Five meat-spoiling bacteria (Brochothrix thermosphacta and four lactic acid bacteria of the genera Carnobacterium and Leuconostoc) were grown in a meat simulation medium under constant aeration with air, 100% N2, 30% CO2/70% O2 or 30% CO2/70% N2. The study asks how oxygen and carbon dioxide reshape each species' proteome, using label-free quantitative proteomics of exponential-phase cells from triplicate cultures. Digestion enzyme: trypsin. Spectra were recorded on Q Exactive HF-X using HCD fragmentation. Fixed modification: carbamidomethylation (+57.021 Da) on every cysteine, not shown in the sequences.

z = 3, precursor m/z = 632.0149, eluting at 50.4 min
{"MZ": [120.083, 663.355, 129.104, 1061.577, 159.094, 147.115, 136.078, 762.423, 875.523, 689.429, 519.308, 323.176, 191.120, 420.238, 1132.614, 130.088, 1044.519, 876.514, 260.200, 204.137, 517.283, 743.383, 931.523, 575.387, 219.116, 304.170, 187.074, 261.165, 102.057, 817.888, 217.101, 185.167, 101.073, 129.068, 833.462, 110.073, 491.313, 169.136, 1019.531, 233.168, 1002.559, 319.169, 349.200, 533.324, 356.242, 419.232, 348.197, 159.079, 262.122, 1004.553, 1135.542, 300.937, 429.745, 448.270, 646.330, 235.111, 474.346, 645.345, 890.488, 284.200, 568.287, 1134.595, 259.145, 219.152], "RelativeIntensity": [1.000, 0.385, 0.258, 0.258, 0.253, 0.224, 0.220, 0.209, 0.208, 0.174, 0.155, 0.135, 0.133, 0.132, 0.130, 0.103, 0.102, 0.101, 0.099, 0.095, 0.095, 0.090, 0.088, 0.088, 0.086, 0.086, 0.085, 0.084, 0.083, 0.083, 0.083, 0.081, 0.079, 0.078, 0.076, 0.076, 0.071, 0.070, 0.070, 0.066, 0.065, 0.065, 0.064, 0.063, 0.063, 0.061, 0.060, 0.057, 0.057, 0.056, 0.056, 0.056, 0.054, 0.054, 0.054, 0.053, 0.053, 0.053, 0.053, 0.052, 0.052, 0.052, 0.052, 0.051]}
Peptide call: KFSATQVAGEWNTTLIK
Confidence: 0.99
Close rivals: nothing close
Modifications: none | Theoretical neutral mass: 1892.9996 Da | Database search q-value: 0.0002 | Protein match: P-type Ca(2+) transporter (RAK27_13130, A0AAW9K151) | Position in protein: 435-451 | Species: Carnobacterium maltaromaticum | Order taken from the database: K1-Q6, T13-L15
Fragment annotation: 101.073 is immonium Q, 102.057 is immonium E, 120.083 is immonium F, 129.068 is internal AG, 129.104 is y1-H2O, 130.088 is y1-NH3, 147.115 is y1, 159.079 is internal SA, 159.094 is immonium W, 187.074 is internal GE, 217.101 is internal FS-H2O, 235.111 is internal FS, 259.145 is b2-NH3, 260.200 is y2, 323.176 is b6-H2O++, 429.745 is y7-NH3++, 517.283 is b5-H2O, 575.387 is y5, 645.345 is b6-H2O, 646.330 is b6-NH3, 663.355 is b6, 689.429 is y6, 762.423 is b7, 833.462 is b8, 890.488 is b9, 1004.553 is y8, 1019.531 is b10, 1061.577 is y9, 1132.614 is y10